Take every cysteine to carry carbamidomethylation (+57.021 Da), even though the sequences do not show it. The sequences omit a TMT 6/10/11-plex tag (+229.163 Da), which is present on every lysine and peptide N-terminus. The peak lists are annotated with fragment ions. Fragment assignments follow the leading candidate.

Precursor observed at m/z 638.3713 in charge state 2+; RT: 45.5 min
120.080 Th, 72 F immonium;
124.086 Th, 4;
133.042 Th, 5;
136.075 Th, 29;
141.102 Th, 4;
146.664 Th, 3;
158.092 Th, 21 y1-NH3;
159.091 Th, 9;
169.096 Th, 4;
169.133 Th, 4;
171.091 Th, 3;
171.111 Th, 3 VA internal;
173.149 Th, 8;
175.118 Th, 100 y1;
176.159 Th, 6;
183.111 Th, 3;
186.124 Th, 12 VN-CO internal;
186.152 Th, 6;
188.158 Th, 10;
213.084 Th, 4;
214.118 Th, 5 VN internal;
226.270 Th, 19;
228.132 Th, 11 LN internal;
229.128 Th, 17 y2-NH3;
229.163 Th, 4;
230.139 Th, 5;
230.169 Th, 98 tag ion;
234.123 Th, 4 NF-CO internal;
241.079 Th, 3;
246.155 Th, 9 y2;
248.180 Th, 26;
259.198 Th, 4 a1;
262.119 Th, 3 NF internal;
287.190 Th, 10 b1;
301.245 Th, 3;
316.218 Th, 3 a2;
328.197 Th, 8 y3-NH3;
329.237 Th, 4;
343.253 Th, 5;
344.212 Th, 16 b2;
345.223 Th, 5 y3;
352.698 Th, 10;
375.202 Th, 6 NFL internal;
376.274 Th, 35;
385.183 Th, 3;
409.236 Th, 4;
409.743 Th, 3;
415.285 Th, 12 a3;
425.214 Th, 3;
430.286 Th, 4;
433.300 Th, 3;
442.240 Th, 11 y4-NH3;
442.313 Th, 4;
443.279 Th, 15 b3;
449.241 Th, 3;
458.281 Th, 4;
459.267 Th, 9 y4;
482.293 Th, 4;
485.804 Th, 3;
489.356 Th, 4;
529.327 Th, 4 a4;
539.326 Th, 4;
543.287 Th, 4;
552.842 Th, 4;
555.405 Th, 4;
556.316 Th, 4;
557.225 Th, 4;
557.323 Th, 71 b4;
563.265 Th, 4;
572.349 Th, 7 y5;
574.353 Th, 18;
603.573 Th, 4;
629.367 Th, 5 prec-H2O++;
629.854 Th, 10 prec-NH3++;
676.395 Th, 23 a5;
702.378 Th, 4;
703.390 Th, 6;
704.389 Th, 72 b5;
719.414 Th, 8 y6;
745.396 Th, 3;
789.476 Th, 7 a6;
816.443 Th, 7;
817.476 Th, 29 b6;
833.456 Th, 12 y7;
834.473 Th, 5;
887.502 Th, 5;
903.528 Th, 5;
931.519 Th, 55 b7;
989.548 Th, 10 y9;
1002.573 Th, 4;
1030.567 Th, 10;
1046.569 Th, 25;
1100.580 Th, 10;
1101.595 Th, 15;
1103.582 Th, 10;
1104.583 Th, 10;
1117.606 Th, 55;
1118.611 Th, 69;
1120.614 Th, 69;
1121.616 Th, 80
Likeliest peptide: GGVNFLNVAR (confidence 0.99)
Precursor mass error: -1.4 ppm; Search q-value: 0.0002; From protein: Calcium-binding and coiled-coil domain-containing protein 1 (CALCOCO1, Q9P1Z2); Species: Homo sapiens; Measured neutral mass: 1274.728 Da

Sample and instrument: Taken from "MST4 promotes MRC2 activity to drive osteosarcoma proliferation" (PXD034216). The origin of the sample is Homo sapiens. Sample details: strain: SaOS-2; material: osteosarcoma cells; tmt mix: MST4 overexpression and empty vector control, three replicates each. Proteolysis was carried out with trypsin. Spectra were acquired by HCD fragmentation; the instrument was Orbitrap Fusion.